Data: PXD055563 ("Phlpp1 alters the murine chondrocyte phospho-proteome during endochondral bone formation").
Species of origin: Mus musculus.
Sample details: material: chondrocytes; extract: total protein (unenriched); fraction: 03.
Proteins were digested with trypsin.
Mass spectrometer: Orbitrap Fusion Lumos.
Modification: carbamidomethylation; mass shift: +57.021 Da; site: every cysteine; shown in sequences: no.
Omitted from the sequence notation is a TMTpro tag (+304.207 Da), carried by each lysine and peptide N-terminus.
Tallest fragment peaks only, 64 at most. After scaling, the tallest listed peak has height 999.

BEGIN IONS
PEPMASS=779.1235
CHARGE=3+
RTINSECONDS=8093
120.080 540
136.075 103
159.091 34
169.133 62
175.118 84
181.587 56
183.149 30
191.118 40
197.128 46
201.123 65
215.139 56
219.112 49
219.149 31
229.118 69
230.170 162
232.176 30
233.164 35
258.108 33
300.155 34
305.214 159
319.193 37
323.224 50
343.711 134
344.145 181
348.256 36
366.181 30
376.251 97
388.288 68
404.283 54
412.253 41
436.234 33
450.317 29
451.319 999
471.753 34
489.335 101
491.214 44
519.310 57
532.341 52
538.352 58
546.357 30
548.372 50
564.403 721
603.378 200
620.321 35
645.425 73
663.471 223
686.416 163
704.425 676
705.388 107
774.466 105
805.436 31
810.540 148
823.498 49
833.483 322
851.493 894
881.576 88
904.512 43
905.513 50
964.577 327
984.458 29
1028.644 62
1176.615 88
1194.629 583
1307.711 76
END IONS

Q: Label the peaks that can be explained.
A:
y1 451.319
y2 564.403
y3 663.471
y4 810.540
y5 881.576
y6 1028.644
b1 376.251
b2 489.335
b3 603.378
b4 704.425
b5 851.493
b6 964.577
b8 1194.629
b9 1307.711
b4-18 686.416
b5-18 833.483
b8-18 1176.615
a1 348.256
a5 823.498
int FA-28 191.118
int ID-28 201.123
int FA 219.112
int ID 229.118
int IDD 344.145
int FAF 366.181
int FIDD 491.214
imm F 120.080
cleaved tag 305.214

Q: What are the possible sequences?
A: ALNTFIDDLFAFVIK
P(correct): 0.99

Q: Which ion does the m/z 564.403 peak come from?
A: The ion observed at m/z 564.403 is y2. It represents the last 2 residues (IK), charge 1+.

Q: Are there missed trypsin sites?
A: There are none.